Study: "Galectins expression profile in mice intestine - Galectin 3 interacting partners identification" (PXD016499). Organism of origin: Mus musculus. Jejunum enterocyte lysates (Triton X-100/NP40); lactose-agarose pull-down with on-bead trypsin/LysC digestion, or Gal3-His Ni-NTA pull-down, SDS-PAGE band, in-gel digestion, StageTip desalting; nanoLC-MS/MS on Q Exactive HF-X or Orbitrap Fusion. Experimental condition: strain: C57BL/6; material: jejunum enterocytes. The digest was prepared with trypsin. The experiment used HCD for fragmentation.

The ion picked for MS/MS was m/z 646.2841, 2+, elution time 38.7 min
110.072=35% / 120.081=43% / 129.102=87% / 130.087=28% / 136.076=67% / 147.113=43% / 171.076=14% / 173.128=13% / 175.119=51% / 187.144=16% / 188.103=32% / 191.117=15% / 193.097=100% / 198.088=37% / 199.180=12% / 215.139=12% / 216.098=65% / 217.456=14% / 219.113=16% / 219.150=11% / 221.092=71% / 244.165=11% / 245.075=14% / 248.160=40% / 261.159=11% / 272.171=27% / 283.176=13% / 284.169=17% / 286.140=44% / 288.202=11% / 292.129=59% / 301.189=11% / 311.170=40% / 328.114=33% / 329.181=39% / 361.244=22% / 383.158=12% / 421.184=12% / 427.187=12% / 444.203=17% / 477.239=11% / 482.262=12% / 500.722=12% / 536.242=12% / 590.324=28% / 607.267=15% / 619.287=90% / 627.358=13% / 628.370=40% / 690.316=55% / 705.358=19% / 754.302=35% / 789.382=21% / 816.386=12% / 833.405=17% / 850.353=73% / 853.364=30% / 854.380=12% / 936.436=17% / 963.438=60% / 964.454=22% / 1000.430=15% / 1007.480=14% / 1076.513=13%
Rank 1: GYAFVM(+15.99)YC(+57.02)HK
How sure: 99%
Also possible: none close
Modifications: oxidation on M6 and carbamidomethylation on C8; Formula: C59H82N14O15S2; Calculated mass: 1290.5526 Da; Precursor error: +0.8 ppm; Explained intensity: 40%; Bond coverage: 8 of 9; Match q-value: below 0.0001; Protein: RNA-binding protein 47 (Rbm47, Q91WT8); Protein positions: 112-121; Protein's organism: Mus musculus; Measured neutral mass: 1290.554 Da; Order not fixed by the main ion series: G1-Y2
Marked peaks: {"110.072": "Imm-H", "120.081": "Imm-F", "129.102": "y1-H2O", "130.087": "y1-NH3", "136.076": "Imm-Y", "147.113": "y1", "193.097": "a2", "221.092": "b2", "284.169": "y2", "292.129": "b3", "421.184": "b4-H2O", "427.187": "y6++", "444.203": "y3", "500.722": "y7++", "536.242": "y8++", "607.267": "y4", "754.302": "y5", "853.364": "y6", "936.436": "y7-CH4SO", "1000.430": "y7", "1007.480": "y8-CH4SO"}
Probable second peptide in the scan: NTIIC(+57.02)APTGC(+57.02)GK, charge 2, m/z 646.31; its peaks: b2 216.098, b3 329.181, y6 619.287, y8 850.353, y9 963.438